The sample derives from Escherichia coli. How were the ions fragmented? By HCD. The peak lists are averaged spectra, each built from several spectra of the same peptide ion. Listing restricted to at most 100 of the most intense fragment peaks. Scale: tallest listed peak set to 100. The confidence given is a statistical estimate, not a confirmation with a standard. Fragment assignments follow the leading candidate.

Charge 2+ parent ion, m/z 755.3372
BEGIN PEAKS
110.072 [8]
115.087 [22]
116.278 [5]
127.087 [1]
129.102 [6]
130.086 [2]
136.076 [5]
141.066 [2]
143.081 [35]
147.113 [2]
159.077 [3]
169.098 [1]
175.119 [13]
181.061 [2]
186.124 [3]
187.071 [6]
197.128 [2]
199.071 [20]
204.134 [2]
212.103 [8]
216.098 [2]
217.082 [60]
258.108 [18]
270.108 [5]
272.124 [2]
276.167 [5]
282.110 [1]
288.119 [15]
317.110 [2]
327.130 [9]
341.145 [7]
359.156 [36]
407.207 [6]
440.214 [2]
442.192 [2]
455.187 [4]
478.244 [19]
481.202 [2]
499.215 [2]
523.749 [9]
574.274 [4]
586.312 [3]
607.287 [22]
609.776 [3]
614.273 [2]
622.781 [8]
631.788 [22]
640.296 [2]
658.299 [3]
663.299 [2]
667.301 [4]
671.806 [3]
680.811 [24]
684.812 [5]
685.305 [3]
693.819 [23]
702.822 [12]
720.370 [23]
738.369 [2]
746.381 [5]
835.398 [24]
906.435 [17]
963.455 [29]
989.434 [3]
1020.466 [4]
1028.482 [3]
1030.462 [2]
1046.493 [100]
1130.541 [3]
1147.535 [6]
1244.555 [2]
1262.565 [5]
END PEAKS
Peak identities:
115.09  a2
143.08  b2
175.12  y1
258.11  b3
276.17  y2
407.21  y3
478.24  y4
607.29  y5
720.37  y6
835.40  y7
906.44  y8
963.46  y9
First choice: AADMT(+57.02)GADIEAMTR [very strong]
Chemical formula: C59H100N18O24S2
Calculated mass: 1508.6599 Da
Matched intensity: 32%
Backbone bonds with an ion: 11 of 13
Taxon: Escherichia coli